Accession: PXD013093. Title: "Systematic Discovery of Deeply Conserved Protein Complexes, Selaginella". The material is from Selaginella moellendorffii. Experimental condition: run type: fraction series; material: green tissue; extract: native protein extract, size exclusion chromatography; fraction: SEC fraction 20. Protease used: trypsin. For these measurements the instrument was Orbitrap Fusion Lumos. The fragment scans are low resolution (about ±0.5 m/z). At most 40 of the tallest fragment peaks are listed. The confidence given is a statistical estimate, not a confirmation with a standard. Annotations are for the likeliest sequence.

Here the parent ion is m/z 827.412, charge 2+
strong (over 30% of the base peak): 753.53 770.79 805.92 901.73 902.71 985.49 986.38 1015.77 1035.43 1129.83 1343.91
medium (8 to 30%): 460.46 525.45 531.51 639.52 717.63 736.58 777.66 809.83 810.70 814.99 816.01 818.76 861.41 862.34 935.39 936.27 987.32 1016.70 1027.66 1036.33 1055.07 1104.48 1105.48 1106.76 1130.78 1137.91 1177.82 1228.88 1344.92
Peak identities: 460.46 = y3; 525.45 = b5; 531.51 = y4; 639.52 = b6; 717.63 = y5; 736.58 = b7-NH3; 753.53 = b7; 770.79 = y13++; 818.76 = precursor-H2O++; 901.73 = y7; 902.71 = y7 iso1; 1015.77 = y8; 1016.70 = y8 iso1; 1106.76 = b10-NH3; 1129.83 = y9; 1130.78 = y9 iso1; 1177.82 = b11-NH3; 1228.88 = y10; 1343.91 = y11; 1344.92 = y11 iso1
Sequence: NPVDVNNPSWAWVR
How sure: 99%
Not ruled out: none in contention
Mods: none | Molecular formula: C75H108N22O21 | Share of listed intensity explained: 56% | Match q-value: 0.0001 | Species: Selaginella moellendorffii | Measured neutral mass: 1652.809 Da | Order taken from the database: P2-V3, P8-S9, W12-R14